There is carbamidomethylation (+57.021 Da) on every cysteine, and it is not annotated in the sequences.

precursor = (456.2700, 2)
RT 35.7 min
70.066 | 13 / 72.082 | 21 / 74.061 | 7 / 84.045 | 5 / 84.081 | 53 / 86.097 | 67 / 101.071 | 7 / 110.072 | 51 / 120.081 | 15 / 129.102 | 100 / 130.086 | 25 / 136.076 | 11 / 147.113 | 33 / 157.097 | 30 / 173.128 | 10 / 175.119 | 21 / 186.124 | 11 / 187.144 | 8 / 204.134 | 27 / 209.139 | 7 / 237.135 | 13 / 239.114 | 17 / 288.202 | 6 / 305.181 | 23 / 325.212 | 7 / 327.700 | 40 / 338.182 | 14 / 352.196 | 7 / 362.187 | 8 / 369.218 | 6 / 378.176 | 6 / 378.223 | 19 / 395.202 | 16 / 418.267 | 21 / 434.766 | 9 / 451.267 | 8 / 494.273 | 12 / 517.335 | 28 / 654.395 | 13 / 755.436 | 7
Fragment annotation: a1 (129.10), L/I immonium (86.10), K-17 immonium (84.08), H immonium (110.07), y6(2+) (327.70), y1 (147.11), b1 (157.10), y5 (517.34), y2 (204.13), y1-17 (130.09), y3 (305.18), V immonium (72.08), y4 (418.27), y7(2+) (378.22), int. TH (239.11), b3 (395.20), int. THV (338.18), y6 (654.40), int. HV (237.14), b4 (494.27), y2-18 (186.12), int. THVL (451.27), int. HV-28 (209.14), y7 (755.44), T immonium (74.06), y7-18(2+) (369.22)
Proposed peptide: (+43.01)-LTHVLTGK
How sure: 0.99
Other candidates: none
Chemical formula: C40H70N12O12
Precursor mass error: +2.0 ppm
Precursor neutral mass: 910.525 Da

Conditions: The origin of the sample is Homo sapiens. The sample: material: lung tissue; clinical group: lung squamous cell carcinoma tumor; method: label-free LC-MS/MS, Q Exactive, basic reversed-phase fractionation; fraction: bRPLC fraction 01. Proteolysis: trypsin. Fragmentation used: HCD.